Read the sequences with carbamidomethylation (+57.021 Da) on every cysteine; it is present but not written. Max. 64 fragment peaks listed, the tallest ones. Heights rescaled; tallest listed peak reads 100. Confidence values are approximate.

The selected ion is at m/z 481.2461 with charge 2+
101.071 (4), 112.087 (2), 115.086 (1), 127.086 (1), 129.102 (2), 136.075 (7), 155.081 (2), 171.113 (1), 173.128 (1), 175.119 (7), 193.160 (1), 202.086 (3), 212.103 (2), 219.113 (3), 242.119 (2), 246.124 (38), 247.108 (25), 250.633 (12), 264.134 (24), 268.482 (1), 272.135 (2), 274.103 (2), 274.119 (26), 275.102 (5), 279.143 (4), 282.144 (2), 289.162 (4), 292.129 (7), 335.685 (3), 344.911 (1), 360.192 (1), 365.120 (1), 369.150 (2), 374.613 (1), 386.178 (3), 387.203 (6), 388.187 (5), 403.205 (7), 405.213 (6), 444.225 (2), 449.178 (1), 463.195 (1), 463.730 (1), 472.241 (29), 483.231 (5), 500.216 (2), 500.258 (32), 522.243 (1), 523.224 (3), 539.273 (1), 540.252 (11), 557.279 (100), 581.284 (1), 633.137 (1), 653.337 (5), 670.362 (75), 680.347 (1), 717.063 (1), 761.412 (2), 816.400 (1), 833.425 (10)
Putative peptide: QYLGPNNR - 99%
Elemental formula: C41H64N14O13; Calculated mass: 960.4777 Da; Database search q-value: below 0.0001; Organism: Flavobacterium johnsoniae; Residues whose order the peaks leave open: none
Peak labels: 101.071 [a(1)]; 112.087 [imm R-NH3]; 127.086 [internal GP-CO]; 136.075 [imm Y]; 155.081 [internal GP]; 171.113 [internal LG]; 175.119 [y(1)]; 212.103 [internal PN]; 242.119 [y(4)-NH3(2+)]; 250.633 [y(4)(2+)]; 264.134 [a(2)]; 272.135 [y(2)-NH3]; 274.119 [b(2)-H2O]; 275.102 [b(2)-NH3]; 279.143 [y(5)(2+)]; 289.162 [y(2)]; 292.129 [b(2)]; 335.685 [y(6)(2+)]; 386.178 [y(3)-NH3]; 387.203 [b(3)-H2O]; 388.187 [b(3)-NH3]; 403.205 [y(3)]; 405.213 [b(3)]; 444.225 [b(4)-H2O]; 472.241 [prec-H2O(2+)]; 483.231 [y(4)-NH3]; 500.258 [y(4)]; 540.252 [y(5)-NH3]; 557.279 [y(5)]; 653.337 [y(6)-NH3]; 670.362 [y(6)]; 816.400 [y(7)-NH3]; 833.425 [y(7)]

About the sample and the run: The sample is from Flavobacterium johnsoniae UW101. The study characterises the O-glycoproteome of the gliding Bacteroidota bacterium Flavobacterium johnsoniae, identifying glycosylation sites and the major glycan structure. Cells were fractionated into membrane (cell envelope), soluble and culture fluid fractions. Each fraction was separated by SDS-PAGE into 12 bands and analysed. Conditions of this sample: strain: UW101; extract: SDS-PAGE gel bands, trypsin digest. The sample was digested using trypsin. Note that the instrument was Orbitrap Fusion Lumos.